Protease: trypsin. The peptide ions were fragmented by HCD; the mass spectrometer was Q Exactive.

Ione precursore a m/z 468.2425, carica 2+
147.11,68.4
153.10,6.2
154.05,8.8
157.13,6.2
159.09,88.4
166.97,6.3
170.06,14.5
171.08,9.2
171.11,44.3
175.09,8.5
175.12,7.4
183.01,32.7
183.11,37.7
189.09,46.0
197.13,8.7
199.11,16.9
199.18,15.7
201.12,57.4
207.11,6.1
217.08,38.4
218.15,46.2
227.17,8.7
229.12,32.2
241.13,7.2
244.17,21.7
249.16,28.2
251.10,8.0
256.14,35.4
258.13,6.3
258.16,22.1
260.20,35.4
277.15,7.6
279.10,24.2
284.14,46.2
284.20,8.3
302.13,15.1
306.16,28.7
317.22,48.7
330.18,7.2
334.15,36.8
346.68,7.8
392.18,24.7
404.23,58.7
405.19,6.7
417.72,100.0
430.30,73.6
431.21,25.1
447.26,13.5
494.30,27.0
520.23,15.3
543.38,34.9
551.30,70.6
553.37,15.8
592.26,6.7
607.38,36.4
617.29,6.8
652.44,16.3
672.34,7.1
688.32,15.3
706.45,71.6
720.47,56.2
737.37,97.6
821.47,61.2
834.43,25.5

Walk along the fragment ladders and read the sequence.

Precursor neutral mass is 934.470 Da (m/z 468.2425, charge state 2+).

y-ion ladder, read starting at the C-terminus, from H2O plus a proton (19.018):
y1 147.11: +128.09 = K
y2 218.15: +71.04 = A
y3 404.23: +186.08 = W
y4 551.30: +147.07 = F
y5 737.37: +186.07 = W
y6 834.43: +97.06 = P
From the end of the y ladder to the whole peptide (MH+): 101.05 = T

The peptide TPWFWAK is the match, with a theoretical mass of 934.470 Da.

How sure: 0.99
What each peak is:
| m/z | ion |
|---|---|
| 147.11 | y1 |
| 159.09 | imm(W) |
| 171.11 | a2 |
| 199.11 | b2 |
| 201.12 | y2-NH3 |
| 218.15 | y2 |
| 404.23 | y3 |
| 417.72 | y6++ |
| 431.21 | internal PWF |
| 520.23 | internal WFW |
| 551.30 | y4 |
| 617.29 | internal PWFW |
| 688.32 | internal PWFWA |
| 737.37 | y5 |
| 834.43 | y6 |